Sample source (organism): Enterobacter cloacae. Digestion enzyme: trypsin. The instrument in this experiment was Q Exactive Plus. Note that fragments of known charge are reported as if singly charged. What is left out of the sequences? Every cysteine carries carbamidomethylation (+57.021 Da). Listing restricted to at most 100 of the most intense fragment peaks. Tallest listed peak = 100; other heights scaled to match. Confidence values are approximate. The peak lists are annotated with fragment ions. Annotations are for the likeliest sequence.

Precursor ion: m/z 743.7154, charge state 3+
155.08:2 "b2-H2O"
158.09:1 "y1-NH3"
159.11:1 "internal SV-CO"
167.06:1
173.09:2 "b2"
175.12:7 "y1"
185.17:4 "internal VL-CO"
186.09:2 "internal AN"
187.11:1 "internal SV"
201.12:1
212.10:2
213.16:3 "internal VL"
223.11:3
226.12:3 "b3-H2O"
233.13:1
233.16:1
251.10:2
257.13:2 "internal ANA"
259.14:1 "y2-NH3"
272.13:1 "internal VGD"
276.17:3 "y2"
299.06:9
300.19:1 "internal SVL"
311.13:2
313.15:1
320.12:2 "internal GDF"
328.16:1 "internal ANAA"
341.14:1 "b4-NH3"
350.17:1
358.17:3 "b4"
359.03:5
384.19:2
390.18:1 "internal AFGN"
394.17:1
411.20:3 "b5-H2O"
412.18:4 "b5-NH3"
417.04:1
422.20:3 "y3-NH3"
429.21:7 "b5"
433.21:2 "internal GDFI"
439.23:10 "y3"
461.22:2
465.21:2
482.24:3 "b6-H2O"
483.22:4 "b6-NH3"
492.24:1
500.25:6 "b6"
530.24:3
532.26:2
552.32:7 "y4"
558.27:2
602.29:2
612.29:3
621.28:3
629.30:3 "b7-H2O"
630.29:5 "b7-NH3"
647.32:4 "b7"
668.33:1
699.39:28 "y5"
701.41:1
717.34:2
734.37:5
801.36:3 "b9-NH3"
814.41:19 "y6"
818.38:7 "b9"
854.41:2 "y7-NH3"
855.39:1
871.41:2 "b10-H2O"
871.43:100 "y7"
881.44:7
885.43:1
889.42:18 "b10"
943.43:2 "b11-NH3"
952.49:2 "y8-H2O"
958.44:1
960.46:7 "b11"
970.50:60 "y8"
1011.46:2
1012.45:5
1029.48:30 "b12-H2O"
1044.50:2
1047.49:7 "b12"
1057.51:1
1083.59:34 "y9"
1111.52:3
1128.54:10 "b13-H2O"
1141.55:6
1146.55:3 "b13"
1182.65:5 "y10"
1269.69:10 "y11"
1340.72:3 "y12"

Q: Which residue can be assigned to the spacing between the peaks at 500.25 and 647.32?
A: The gap amounts to 147.07; the matching residue is phenylalanine (F) at residue mass 147.07.

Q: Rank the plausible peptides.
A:
* ATANAAFGNAASVLVGDFIYTR, 0.99

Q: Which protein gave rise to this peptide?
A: Octaprenyl diphosphate synthase (WP5S18C02_43770, A0A6S5JRA5), residues 104 to 125; the same sequence is also encoded elsewhere (other genes: 6).